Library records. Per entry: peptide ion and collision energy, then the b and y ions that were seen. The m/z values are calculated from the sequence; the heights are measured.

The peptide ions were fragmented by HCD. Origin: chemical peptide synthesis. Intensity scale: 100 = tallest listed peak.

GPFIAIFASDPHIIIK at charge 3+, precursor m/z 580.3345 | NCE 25
147.113 16 y(1)
155.081 56 b(2)
187.144 1 y(3)^2+
260.197 11 y(2)
302.150 87 b(3)
312.216 2 y(5)^2+
360.742 76 y(6)^2+
373.281 14 y(3)
415.234 29 b(4)
418.255 5 y(7)^2+
461.771 14 y(8)^2+
486.271 30 b(5)
486.365 5 y(4)
497.290 22 y(9)^2+
570.824 92 y(10)^2+
599.355 20 b(6)
623.424 3 y(5)
627.366 54 y(11)^2+
662.885 100 y(12)^2+
683.861 1 b(13)^2+
719.427 38 y(13)^2+
720.477 33 y(6)
740.403 1 b(14)^2+
746.424 7 b(7)
792.961 27 y(14)^2+
796.945 1 b(15)^2+
817.461 4 b(8)
835.504 10 y(7)
841.487 1 y(15)^2+
904.493 1 b(9)
922.536 26 y(8)
993.573 25 y(9)
1019.520 5 b(10)
1140.641 22 y(10)
1253.725 2 y(11)
1324.762 2 y(12)

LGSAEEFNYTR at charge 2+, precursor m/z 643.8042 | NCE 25
171.113 39 b(2)
175.119 12 y(1)
258.145 34 b(3)
276.167 24 y(2)
329.182 15 b(4)
350.674 1 y(5)^2+
415.196 1 y(6)^2+
439.230 25 y(3)
458.225 15 b(5)
479.717 8 y(7)^2+
515.235 8 y(8)^2+
553.273 49 y(4)
558.751 21 y(9)^2+
587.262 20 y(10)^2+
587.267 20 b(6)
700.341 91 y(5)
734.336 5 b(7)
829.384 100 y(6)
848.378 2 b(8)
958.427 90 y(7)
1011.442 4 b(9)
1029.464 36 y(8)
1112.490 1 b(10)
1116.496 30 y(9)
1173.517 44 y(10)

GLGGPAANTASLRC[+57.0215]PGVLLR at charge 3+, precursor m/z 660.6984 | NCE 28
171.113 10 b(2)
175.119 3 y(1)
228.134 4 b(3)
285.156 6 b(4)
453.246 2 b(6)
485.784 1 y(8)^2+
524.283 1 b(7)
542.326 1 y(9)^2+
585.842 5 y(10)^2+
621.361 9 y(11)^2+
654.430 2 y(6)
671.885 14 y(12)^2+
728.906 40 y(13)^2+
764.425 43 y(14)^2+
799.943 23 y(15)^2+
814.460 1 y(7)
848.470 72 y(16)^2+
876.981 15 y(17)^2+
905.491 100 y(18)^2+